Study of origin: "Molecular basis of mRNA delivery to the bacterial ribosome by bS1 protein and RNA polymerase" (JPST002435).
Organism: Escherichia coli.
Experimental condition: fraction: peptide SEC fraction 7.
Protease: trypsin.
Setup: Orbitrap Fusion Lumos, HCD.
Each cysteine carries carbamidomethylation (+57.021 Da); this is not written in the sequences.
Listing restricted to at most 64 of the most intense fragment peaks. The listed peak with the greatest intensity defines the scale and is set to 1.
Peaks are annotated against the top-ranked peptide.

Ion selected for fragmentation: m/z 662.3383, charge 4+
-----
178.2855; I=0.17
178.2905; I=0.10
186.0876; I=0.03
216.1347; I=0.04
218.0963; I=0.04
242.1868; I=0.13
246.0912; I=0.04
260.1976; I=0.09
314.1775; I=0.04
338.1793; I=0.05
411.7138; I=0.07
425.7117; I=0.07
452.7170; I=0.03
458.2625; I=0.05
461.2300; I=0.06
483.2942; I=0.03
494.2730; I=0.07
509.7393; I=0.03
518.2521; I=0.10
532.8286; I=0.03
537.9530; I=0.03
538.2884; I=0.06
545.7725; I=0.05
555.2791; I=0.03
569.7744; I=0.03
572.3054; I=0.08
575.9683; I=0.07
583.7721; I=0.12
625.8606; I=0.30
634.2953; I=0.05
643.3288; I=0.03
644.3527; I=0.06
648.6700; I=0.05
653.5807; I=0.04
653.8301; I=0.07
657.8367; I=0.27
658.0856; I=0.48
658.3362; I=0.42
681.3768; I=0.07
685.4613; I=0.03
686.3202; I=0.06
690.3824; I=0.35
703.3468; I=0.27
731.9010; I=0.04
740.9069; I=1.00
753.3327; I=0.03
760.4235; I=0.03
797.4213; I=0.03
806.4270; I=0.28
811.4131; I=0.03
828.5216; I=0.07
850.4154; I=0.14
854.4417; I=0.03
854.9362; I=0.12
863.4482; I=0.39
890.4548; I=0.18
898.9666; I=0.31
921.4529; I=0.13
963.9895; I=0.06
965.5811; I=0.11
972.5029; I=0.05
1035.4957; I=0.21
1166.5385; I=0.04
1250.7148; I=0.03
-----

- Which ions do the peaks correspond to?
  260.1976 [y2], 685.4613 [y6], 828.5216 [y7], 965.5811 [y8], 483.2942 [y8++], 532.8286 [y9++], 1250.7148 [y11], 625.8606 [y11++], 690.3824 [y12++], 740.9069 [y13++], 494.2730 [y13+++], 806.4270 [y14++], 537.9530 [y14+++], 863.4482 [y15++], 575.9683 [y15+++], 898.9666 [y16++], 972.5029 [y17++], 648.6700 [y17+++], 216.1347 [b2], 458.2625 [b4], 572.3054 [b5], 703.3468 [b6], 850.4154 [b7], 425.7117 [b7++], 921.4529 [b8], 461.2300 [b8++], 1035.4957 [b9], 518.2521 [b9++], 1166.5385 [b10], 583.7721 [b10++], 634.2953 [b11++], 242.1868 [y2-H2O], 681.3768 [y12-H2O++], 731.9010 [y13-H2O++], 797.4213 [y14-H2O++], 854.4417 [y15-H2O++], 854.9362 [y15-NH3++], 890.4548 [y16-NH3++], 963.9895 [y17-NH3++], 555.2791 [b5-NH3], 686.3202 [b6-NH3], 452.7170 [b8-NH3++], 509.7393 [b9-NH3++], 657.8367 [prec-H2O++++], 658.0856 [prec-NH3++++], 186.0876 [internal AN], 218.0963 [internal NM-CO], 246.0912 [internal NM], 658.3362 [prec-NH3++++ 13C]

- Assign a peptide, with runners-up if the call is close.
  1) SKLENMFANMTEGEVHE(me)VNIVLK, fairly confident

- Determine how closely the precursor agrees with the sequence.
  Referenced to the computed m/z of 662.3371, the error is +1.8 ppm.